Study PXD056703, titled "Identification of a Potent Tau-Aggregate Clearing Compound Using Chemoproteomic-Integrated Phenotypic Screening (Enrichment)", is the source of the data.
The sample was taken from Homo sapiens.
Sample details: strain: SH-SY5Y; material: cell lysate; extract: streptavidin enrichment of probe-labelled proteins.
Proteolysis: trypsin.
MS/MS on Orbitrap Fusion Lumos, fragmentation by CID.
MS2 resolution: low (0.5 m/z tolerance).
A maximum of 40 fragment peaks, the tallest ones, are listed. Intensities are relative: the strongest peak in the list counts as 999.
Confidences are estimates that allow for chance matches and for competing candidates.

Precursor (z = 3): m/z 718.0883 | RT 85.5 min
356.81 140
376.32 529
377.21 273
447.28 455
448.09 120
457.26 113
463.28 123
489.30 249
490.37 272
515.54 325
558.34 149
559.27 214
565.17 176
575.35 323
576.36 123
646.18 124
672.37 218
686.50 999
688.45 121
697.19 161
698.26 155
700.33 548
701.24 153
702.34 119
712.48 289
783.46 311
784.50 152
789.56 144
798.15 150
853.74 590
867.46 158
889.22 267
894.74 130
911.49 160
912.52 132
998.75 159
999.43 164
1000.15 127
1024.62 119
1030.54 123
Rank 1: SK[+229.1629]VDEAVAVLQAHQAK[+229.1629]
Probability: 99%
Modified residues: a TMT 6/10/11-plex tag on K2 and a TMT 6/10/11-plex tag on K16 | Chemical formula: C89[13C]8H164N24[15N]2O28 | Calculated mass: 2151.2417 Da | Precursor error: +0.6 ppm | Intensity explained: 42% | Cleavages seen: 8 of 15 | Residues whose order the peaks leave open: S1-A8
Fragment assignments: y4 2+ (356.81), y1 (376.32), y2 (447.28), y2 13C (448.09), b8 2+ (515.54), y3-NH3 (558.34), y3 (575.35), y3 13C (576.36), y5 (783.46), y5 13C (784.50), b13 2+ (789.56), b14 2+ (853.74), b15 2+ (889.22), y6 (911.49), y7 (1024.62)